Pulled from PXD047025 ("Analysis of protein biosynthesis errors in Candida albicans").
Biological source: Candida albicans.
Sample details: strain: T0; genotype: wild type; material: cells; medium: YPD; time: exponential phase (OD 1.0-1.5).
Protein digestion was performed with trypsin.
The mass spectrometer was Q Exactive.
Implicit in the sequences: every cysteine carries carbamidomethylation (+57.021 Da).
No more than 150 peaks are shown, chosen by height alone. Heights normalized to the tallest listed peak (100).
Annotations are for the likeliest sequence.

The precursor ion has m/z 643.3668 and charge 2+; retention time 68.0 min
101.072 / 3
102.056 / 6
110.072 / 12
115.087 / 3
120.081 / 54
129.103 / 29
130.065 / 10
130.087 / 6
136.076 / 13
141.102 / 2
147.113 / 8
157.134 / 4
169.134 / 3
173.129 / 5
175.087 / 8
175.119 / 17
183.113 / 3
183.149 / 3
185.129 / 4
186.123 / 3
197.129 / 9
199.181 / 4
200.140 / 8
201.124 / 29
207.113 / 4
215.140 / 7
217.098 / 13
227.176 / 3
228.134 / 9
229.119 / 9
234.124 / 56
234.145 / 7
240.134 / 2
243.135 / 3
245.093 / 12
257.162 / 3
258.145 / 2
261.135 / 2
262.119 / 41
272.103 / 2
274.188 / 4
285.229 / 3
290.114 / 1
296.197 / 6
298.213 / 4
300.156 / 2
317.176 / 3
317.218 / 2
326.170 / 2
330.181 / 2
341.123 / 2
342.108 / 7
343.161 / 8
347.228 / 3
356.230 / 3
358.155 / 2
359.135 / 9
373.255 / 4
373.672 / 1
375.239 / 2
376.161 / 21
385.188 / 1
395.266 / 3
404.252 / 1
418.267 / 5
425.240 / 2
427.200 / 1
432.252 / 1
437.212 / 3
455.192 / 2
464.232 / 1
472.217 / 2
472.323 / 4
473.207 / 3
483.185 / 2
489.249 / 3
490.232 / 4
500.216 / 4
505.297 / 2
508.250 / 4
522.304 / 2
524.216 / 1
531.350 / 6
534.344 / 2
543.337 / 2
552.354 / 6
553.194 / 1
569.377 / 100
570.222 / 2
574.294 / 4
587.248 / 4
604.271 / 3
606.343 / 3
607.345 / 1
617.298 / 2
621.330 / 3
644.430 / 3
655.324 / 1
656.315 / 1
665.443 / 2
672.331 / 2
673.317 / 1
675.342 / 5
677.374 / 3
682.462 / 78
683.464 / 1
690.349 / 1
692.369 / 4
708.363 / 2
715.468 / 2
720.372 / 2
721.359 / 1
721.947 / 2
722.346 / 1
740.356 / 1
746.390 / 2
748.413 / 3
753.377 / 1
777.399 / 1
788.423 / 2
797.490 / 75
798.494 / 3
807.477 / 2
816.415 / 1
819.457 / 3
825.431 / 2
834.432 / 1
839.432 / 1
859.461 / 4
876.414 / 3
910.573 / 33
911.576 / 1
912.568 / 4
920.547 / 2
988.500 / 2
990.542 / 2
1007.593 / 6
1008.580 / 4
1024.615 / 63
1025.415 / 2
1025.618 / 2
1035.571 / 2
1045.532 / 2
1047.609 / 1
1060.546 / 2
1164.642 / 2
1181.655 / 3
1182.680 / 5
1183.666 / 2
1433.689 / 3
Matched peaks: 569.38 y5, 682.46 y6, 797.49 y7, 1024.62 y9, 234.12 a2, 120.08 immonium F, 262.12 b2, 910.57 y8, 201.12 int(LD-CO), 376.16 b3, 175.12 y1, 245.09 b2-NH3, 229.12 int(LD), 359.14 b3-NH3, 228.13 int(NL), 197.13 int(PV), 200.14 int(NL-CO), 343.16 int(NLD), 296.20 int(PVV), 1007.59 y9-NH3, 552.35 y5-NH3, 373.26 y3, 587.25 b5-NH3, 274.19 y2, 490.23 int(FNLD), 298.21 int(VVV), 472.32 y4, 798.49 y7 13C, 489.25 b4, 169.13 int(PV-CO), 257.16 y2-NH3, 395.27 int(PVVV), 356.23 y3-NH3, 604.27 b5, 358.16 b3-H2O, 472.22 b4-NH3, 425.24 int(DIPV), 1025.62 y9 13C, 326.17 int(DIP), 911.58 y8 13C, 683.46 y6 13C
Proposed peptide: NFNLDIPVVVR
Estimated confidence: confident, 99%
Molecular formula: C59H96N16O16
Theoretical neutral mass: 1284.7190 Da
Explained intensity: 66%
Backbone bonds with an ion: 9 of 10
Protein's organism: Candida albicans